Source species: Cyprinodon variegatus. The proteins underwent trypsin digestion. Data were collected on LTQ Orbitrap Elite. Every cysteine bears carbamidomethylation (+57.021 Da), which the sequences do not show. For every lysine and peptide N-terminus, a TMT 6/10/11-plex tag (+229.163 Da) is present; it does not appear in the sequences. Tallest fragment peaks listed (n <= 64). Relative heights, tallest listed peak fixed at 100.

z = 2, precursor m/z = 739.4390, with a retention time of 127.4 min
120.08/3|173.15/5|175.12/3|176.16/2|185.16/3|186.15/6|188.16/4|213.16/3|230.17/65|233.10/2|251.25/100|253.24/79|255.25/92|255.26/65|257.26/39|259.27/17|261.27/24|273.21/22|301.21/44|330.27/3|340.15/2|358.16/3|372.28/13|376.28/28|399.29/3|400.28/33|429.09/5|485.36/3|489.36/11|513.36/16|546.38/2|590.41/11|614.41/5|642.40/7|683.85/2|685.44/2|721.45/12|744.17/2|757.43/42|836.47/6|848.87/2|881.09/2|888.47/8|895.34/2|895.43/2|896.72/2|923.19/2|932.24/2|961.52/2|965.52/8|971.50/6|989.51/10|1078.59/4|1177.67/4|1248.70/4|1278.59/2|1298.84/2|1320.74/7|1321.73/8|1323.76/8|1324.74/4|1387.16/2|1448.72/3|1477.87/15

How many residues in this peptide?
9 residues in total.

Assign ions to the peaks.
tag ion 230.17
a1 273.21
b1 301.21
int(LED-H2O) 340.15
int(LED) 358.16
a2 372.28
y1 376.28
b2 400.28
a3 485.36
y2 489.36
b3 513.36
y3 590.41
a4 614.41
b4 642.40
y4 721.45
b5 757.43
y5 836.47
b6 888.47
a7 961.52
y6 965.52
b7-H2O 971.50
b7 989.51
y7 1078.59
y8 1177.67
precursor 1477.87

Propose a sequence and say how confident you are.
AVLEDMTLK
Confidence: 99%

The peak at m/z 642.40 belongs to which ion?
The ion b4 gives the peak at m/z 642.40; it corresponds to the first 4 residues (AVLE), charge 1+.

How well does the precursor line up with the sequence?
From the calculated m/z, 739.4386, an error of +0.5 ppm follows.

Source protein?
Cytochrome P450 family 8 subfamily B member 1, tandem duplicate 2 (A0A3Q2ECB1), residues 380 to 388.